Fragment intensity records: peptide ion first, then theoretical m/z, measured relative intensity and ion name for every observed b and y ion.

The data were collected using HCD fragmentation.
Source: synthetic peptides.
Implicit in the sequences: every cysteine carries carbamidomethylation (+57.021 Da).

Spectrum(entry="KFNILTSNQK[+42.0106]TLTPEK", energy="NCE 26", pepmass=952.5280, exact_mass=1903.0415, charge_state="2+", ms2=[(147.113,6.0,"y_1"),(276.171,4.0,"b_2"),(373.208,100.0,"y_3"),(474.256,35.0,"y_4"),(503.298,24.0,"b_4"),(587.340,6.0,"y_5"),(616.382,24.0,"b_5"),(688.388,16.0,"y_6"),(717.429,9.0,"b_6"),(766.428,6.0,"b_13++"),(1187.627,37.0,"y_10"),(1288.674,61.0,"y_11"),(1401.758,49.0,"y_12"),(1430.800,16.0,"b_12"),(1514.842,7.0,"y_13"),(1531.848,44.0,"b_13"),(1628.885,15.0,"y_14")])

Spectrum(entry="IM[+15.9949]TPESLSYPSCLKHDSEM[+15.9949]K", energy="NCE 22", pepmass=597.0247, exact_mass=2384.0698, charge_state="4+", ms2=[(261.127,1.9,"b_2"),(362.174,1.9,"b_3"),(449.873,18.9,"y_11+++"),(504.227,7.6,"y_12+++"),(533.238,9.4,"y_13+++"),(570.932,3.8,"y_14+++"),(588.270,7.6,"b_5"),(599.943,1.9,"y_15+++"),(625.779,1.9,"y_10++"),(674.305,100.0,"y_11++"),(675.302,35.8,"b_6"),(708.991,11.3,"y_18+++"),(755.837,22.6,"y_12++"),(788.386,7.6,"b_7"),(799.353,43.4,"y_13++"),(875.418,5.7,"b_8")])

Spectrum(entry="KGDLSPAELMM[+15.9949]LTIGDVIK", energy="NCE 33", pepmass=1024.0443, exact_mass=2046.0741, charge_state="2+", ms2=[(147.113,39.0,"y_1"),(186.124,8.0,"b_2"),(260.197,53.0,"y_2"),(301.151,42.0,"b_3"),(359.265,38.0,"y_3"),(414.235,37.0,"b_4"),(456.245,6.0,"b_9++"),(474.292,17.0,"y_4"),(501.267,100.0,"b_5"),(531.314,56.0,"y_5"),(595.283,28.0,"b_11++"),(644.398,32.0,"y_6"),(669.357,17.0,"b_7"),(702.349,24.0,"b_13++"),(745.445,29.0,"y_7"),(773.915,9.0,"y_14++"),(798.399,39.0,"b_8"),(844.915,8.0,"b_16++"),(858.529,18.0,"y_8"),(894.450,8.0,"b_17++"),(911.483,33.0,"b_9"),(1042.524,37.0,"b_10"),(1136.605,20.0,"y_10"),(1189.559,9.0,"b_11"),(1249.689,10.0,"y_11"),(1302.643,18.0,"b_12"),(1546.822,43.0,"y_14"),(1633.854,6.0,"y_15")])

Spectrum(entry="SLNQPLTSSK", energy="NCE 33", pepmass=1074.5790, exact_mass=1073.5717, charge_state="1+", ms2=[(147.113,2.0,"y_1"),(201.123,9.0,"b_2"),(234.145,3.0,"y_2"),(315.166,8.0,"b_3"),(321.177,8.0,"y_3"),(422.225,26.0,"y_4"),(443.225,20.0,"b_4"),(535.309,3.0,"y_5"),(540.278,6.0,"b_5"),(632.361,100.0,"y_6"),(653.362,5.0,"b_6"),(754.409,6.0,"b_7"),(760.420,5.0,"y_7"),(841.441,3.0,"b_8"),(874.463,8.0,"y_8"),(928.473,2.0,"b_9")])

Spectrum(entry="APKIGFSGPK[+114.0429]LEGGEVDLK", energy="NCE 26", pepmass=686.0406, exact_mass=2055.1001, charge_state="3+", ms2=[(147.113,19.0,"y_1"),(169.097,14.0,"b_2"),(260.197,76.0,"y_2"),(297.192,29.0,"b_3"),(375.224,10.0,"y_3"),(410.276,29.0,"b_4"),(467.298,6.0,"b_5"),(474.292,8.0,"y_4"),(480.256,6.0,"y_9++"),(549.309,44.0,"b_10++"),(603.335,4.0,"y_5"),(605.851,57.0,"b_11++"),(614.366,16.0,"b_6"),(649.851,56.0,"y_11++"),(660.356,15.0,"y_6"),(670.372,51.0,"b_12++"),(678.362,34.0,"y_12++"),(698.883,9.0,"b_13++"),(701.398,17.0,"b_7"),(717.378,87.0,"y_7"),(721.878,27.0,"y_13++"),(727.394,4.0,"b_14++"),(758.420,25.0,"b_8"),(791.915,10.0,"b_15++"),(795.412,16.0,"y_14++"),(823.923,47.0,"y_15++"),(841.449,10.0,"b_16++"),(846.420,100.0,"y_8"),(880.465,46.0,"y_16++"),(898.963,70.0,"b_17++"),(944.512,49.0,"y_17++"),(955.505,14.0,"b_18++"),(959.504,70.0,"y_9"),(993.039,8.0,"y_18++"),(1097.610,8.0,"b_10"),(1201.642,9.0,"y_10")])

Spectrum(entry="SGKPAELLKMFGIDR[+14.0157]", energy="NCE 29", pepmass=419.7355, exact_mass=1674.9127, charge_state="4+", ms2=[(189.135,58.0,"y_1"),(273.156,8.0,"b_3"),(285.648,8.0,"b_6++"),(304.162,92.0,"y_2"),(311.171,4.0,"y_5++"),(417.246,25.0,"y_3"),(440.739,41.0,"y_7++"),(441.246,45.0,"b_5"),(468.595,18.0,"y_12+++"),(474.267,84.0,"y_4"),(497.281,29.0,"y_8++"),(553.823,18.0,"y_9++"),(570.288,55.0,"b_6"),(618.344,18.0,"y_10++"),(621.336,66.0,"y_5"),(683.372,16.0,"b_7"),(702.389,47.0,"y_12++"),(752.376,100.0,"y_6"),(796.456,16.0,"b_8"),(880.471,21.0,"y_7")])

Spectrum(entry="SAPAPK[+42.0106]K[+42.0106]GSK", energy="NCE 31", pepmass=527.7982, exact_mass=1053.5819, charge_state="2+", ms2=[(147.113,2.0,"y_1"),(159.076,7.0,"b_2"),(256.129,6.0,"b_3"),(291.166,1.0,"y_3"),(327.166,1.0,"b_4"),(364.719,34.0,"y_6++"),(400.237,5.0,"y_7++"),(448.764,100.0,"y_8++"),(461.272,3.0,"y_4"),(484.282,2.0,"y_9++"),(631.377,2.0,"y_5"),(728.430,64.0,"y_6"),(799.467,11.0,"y_7"),(896.520,18.0,"y_8")])

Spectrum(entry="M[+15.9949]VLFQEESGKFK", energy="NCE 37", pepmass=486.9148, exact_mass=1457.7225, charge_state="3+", ms2=[(147.113,34.3,"y_1"),(247.111,60.3,"b_2"),(283.668,13.7,"y_5++"),(294.181,67.1,"y_2"),(360.195,100.0,"b_3"),(422.276,16.4,"y_3"),(479.298,38.4,"y_4"),(507.264,15.1,"b_4"),(550.275,9.6,"y_9++"),(566.330,93.2,"y_5"),(695.372,45.2,"y_6"),(824.415,46.6,"y_7"),(952.473,15.1,"y_8")])